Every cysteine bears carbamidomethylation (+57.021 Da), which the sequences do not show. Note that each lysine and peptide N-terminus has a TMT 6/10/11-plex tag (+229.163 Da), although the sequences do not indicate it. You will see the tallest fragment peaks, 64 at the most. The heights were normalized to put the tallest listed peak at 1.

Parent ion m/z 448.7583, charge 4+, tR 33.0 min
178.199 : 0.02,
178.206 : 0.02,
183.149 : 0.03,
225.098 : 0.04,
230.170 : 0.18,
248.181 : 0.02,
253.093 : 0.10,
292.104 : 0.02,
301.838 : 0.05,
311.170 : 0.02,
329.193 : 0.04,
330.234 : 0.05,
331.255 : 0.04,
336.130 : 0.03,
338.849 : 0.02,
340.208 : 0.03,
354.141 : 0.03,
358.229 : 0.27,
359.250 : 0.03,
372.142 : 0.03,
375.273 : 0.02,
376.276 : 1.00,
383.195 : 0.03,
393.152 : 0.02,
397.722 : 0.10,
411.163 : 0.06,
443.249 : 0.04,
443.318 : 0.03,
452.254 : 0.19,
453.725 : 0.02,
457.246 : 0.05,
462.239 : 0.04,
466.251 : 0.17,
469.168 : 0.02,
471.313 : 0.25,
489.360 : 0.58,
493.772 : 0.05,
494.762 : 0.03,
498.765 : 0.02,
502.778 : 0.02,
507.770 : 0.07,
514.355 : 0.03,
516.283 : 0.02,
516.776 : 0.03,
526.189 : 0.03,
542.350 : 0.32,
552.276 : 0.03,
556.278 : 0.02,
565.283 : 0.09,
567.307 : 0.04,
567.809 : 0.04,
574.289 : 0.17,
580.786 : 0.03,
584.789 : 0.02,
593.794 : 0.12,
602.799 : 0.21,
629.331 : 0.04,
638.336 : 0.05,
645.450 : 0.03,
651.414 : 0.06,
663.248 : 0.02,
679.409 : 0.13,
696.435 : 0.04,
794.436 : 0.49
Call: QLAHDHTDGVIK (prob. 0.99)
PTMs: only the fixed ones; Formula: C73[13C]8H132N20[15N]2O23; Precursor error: -0.2 ppm; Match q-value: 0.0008; Order not shown by the fragments: none
Peak annotations: HD-CO internal = 225.098, intact tag = 230.170, HD internal = 253.093, b6^3+ = 311.170, a1 = 330.234, DHT-H2O internal = 336.130, b4^2+ = 340.208, DHT internal = 354.141, b1 = 358.229, y1-NH3 = 359.250, y1 = 376.276, b8^3+ = 383.195, b5^2+ = 397.722, HTDG internal = 411.163, a2 = 443.318, b6-H2O^2+ = 457.246, b6^2+ = 466.251, DHTD internal = 469.168, b2 = 471.313, y2 = 489.360, b7-H2O^2+ = 507.770, a3 = 514.355, b7^2+ = 516.776, b3 = 542.350, b8-H2O^2+ = 565.283, b8^2+ = 574.289, b9-H2O^2+ = 593.794, b9^2+ = 602.799, y4 = 645.450, a4 = 651.414, b4 = 679.409, b5 = 794.436

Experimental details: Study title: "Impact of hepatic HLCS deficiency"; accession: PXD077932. Derived from Mus musculus. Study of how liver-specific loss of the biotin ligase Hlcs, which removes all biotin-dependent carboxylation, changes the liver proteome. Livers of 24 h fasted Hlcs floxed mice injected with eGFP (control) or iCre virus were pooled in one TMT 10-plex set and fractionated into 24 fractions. Sample conditions: run type: fraction series; material: liver; genotype: Hlcs floxed; time: 24 h fasted; tmt mix: eGFP-injected control and iCre-injected Hlcs liver knockout; fraction: 13. Digested with trypsin. Peptides were fragmented with HCD and the spectra were recorded on Orbitrap Fusion Lumos.